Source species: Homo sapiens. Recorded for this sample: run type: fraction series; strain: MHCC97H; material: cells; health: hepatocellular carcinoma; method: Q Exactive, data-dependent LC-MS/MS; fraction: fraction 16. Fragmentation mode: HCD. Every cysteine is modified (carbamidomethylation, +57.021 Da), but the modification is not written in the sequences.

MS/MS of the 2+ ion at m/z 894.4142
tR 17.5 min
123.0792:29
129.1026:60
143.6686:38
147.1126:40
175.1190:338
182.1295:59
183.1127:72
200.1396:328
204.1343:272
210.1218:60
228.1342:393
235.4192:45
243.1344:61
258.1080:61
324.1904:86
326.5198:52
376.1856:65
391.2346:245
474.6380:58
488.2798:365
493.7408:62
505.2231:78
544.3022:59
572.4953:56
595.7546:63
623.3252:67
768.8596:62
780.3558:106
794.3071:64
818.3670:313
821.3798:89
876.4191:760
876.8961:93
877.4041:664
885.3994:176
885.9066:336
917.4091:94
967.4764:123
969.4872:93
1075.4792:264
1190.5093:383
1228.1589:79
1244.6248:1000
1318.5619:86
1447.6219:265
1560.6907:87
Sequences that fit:
* QVIEQN[Deamidated]GTHFQEGDGK (confident)
Modifications: deamidation on N6
Chemical formula: C75H114N22O29
Monoisotopic mass: 1786.8122 Da
Cleavages seen: 11 of 15
From protein: Dystonin (DST, Q03001)
Location: 3802-3817
Stretches of unproven order: Q1-V2, G7-T8, F10-Q11, G13-D14
Identified fragments: 228.1342 b2+; 1190.5093 y11+; 885.9066 precursor-NH3++; 200.1396 a2+; 204.1343 y2+; 1447.6219 y13+; 1075.4792 y10+; 885.3994 precursor-H2O++; 780.3558 y7+; 917.4091 y8+; 821.3798 y15-H2O++; 1560.6907 y14+; 324.1904 b3-NH3+; 1318.5619 y12+; 505.2231 y5+; 376.1856 y4+; 595.7546 y11++; 129.1026 y1-H2O+; 210.1218 b2-H2O+; 147.1126 y1+